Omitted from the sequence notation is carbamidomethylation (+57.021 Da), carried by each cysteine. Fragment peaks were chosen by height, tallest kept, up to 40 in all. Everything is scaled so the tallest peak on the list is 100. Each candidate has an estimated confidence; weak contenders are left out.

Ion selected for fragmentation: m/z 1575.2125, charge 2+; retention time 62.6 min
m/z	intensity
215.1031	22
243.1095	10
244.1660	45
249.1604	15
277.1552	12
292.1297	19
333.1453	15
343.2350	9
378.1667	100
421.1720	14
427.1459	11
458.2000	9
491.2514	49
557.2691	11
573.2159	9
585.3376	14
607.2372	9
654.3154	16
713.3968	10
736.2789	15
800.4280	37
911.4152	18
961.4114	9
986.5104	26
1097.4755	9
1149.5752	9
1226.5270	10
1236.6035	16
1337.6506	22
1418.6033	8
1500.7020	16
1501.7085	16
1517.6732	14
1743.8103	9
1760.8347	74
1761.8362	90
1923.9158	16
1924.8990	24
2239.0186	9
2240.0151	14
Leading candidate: DVYIYQEGEEYPYYTSYWSQNQVPK
Estimated probability: 0.99
Intensity explained: 80% | Backbone bonds with an ion: 17 of 24 | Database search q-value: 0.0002 | Organism: Galleria mellonella | Stretches of unproven order: D1-V2, Q6-E7, G8-E9, P12-Y14, N21-Q22, P24-K25
What each peak is:
215.1031	22	b2
243.1095	10	QN internal
244.1660	45	y2
249.1604	15	YI-CO internal
277.1552	12	YI internal
292.1297	19	YQ internal
333.1453	15	unknown
343.2350	9	y3
378.1667	100	b3
421.1720	14	YQE internal
427.1459	11	unknown
458.2000	9	SQNQ internal
491.2514	49	b4
557.2691	11	unknown
573.2159	9	unknown
585.3376	14	y5
607.2372	9	unknown
654.3154	16	b5
713.3968	10	y6
736.2789	15	unknown
800.4280	37	y7
911.4152	18	b7
961.4114	9	unknown
986.5104	26	y8
1097.4755	9	b9
1149.5752	9	y9
1226.5270	10	b10
1236.6035	16	y10
1337.6506	22	y11
1418.6033	8	unknown
1500.7020	16	unknown
1501.7085	16	unknown
1517.6732	14	unknown
1743.8103	9	y14-NH3
1760.8347	74	y14
1761.8362	90	y14 13C
1923.9158	16	unknown
1924.8990	24	unknown
2239.0186	9	y18
2240.0151	14	y18 13C

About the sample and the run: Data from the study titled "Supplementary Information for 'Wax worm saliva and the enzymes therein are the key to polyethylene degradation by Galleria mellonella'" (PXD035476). Source organism: Galleria mellonella. Recorded for this sample: material: saliva; time: larva; medium: beeswax. Proteins were proteolysed with trypsin. Recorded on Q Exactive HF.